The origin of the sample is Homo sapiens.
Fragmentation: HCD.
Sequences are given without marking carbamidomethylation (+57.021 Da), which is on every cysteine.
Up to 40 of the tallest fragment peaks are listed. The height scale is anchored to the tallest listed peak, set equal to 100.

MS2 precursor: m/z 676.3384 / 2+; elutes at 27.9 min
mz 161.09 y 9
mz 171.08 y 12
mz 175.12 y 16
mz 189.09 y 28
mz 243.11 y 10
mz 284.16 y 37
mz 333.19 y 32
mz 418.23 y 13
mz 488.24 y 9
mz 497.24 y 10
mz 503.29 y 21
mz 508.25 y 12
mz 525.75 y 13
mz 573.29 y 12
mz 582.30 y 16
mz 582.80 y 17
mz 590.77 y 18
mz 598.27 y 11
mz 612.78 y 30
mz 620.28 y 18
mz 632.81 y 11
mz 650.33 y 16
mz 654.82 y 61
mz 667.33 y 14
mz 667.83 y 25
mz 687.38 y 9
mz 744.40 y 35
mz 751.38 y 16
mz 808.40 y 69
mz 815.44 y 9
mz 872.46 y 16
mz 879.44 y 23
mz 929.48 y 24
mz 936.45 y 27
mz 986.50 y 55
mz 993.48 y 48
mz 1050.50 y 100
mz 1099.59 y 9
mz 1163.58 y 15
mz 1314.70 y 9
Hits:
1. STLGGGAGTM(+15.99)GLSAR 99%
Modifications: oxidation on M10
Theoretical neutral mass: 1350.6562 Da
Error: +4.5 ppm
Intensity explained: 80%
Backbone bonds with an ion: 11 of 14
Neutral mass: 1350.662 Da
Peak identities: 1050.50 is y12, 808.40 is y8, 986.50 is y12-CH4SO, 993.48 is y11, 284.16 is b3-H2O, 744.40 is y8-CH4SO, 333.19 is y3, 189.09 is b2, 936.45 is y10, 667.83 is precursor-NH3++, 929.48 is y11-CH4SO, 879.44 is y9, 503.29 is y5, 582.80 is y13++ iso1, 751.38 is y7, 582.30 is y13++, 175.12 is y1, 650.33 is y6, 872.46 is y10-CH4SO, 1163.58 is y13, 667.33 is precursor-H2O++, 525.75 is y12++, 573.29 is y13-H2O++, 171.08 is b2-H2O, 497.24 is y11++, 243.11 is int. GGGA, 488.24 is y11-H2O++, 687.38 is y7-CH4SO, 815.44 is y9-CH4SO, 1099.59 is y13-CH4SO, 161.09 is a2